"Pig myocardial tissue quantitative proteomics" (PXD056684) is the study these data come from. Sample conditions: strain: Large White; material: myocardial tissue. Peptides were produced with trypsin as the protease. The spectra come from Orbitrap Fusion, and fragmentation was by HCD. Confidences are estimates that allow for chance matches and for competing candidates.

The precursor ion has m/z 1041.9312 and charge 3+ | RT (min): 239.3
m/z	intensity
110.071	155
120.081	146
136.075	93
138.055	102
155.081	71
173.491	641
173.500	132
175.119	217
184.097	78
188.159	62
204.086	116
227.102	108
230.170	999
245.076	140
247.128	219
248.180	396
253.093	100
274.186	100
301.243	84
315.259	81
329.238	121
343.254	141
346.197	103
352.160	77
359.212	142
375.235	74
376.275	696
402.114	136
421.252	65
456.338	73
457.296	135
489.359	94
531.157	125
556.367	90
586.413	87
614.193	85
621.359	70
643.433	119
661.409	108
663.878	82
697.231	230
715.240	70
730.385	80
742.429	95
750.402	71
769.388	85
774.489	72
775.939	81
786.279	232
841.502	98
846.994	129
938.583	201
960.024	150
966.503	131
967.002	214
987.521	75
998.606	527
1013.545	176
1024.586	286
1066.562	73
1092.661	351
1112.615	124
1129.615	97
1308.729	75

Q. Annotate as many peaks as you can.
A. y1+ +K[+229.1629] at 376.28, y2+ +I at 489.36, y3+ +P at 586.41, y4+ +G at 643.43, y7+ +PPT at 938.58, y9+ +PG at 1092.66, b2+ +[+229.1629]-NI at 457.30, b3+ +V at 556.37, b5+ +GE at 742.43, b6+ +V at 841.50, b8+ +GD at 1013.55, b9+ +V at 1112.62, b16++ at 960.02, b11-H2O+ at 1308.73, int. VHD at 352.16, immonium H at 110.07, cleaved tag at 230.17

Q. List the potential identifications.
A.
1. [+229.1629]-NIVGEVGDVITIQVHDIPGPPTGPIK[+229.1629] (high)

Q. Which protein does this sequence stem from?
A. Titin (A0A480SN35), residues 15917 to 15942 (other genes whose proteins hold it: 19).